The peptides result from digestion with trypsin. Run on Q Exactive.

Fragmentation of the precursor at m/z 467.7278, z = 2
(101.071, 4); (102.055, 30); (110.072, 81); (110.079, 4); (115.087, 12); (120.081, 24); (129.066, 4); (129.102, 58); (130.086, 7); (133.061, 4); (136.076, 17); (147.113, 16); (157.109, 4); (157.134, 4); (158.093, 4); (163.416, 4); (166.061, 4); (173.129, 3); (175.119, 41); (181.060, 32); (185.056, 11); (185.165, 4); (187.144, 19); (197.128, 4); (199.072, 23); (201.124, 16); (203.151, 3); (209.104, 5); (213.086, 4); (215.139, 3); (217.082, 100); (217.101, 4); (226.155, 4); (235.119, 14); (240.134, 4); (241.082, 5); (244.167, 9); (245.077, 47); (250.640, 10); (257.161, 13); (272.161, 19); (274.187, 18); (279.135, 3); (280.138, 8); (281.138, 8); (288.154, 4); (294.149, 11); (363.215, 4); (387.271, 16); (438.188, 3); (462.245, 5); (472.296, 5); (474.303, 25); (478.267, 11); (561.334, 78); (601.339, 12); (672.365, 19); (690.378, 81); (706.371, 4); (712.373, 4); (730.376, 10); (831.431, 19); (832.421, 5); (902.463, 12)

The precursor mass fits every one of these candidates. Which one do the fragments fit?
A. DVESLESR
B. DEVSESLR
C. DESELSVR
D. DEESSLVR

D

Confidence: 0.99
Ions assigned: 102.055: imm E, 157.109: y1-H2O, 158.093: y1-NH3, 173.129: int(SL-CO), 175.119: y1, 201.124: int(SL), 217.082: a2, 245.077: b2, 257.161: y2-NH3, 274.187: y2, 288.154: int(SSL), 387.271: y3, 474.303: y4, 561.334: y5, 672.365: y6-H2O, 690.378: y6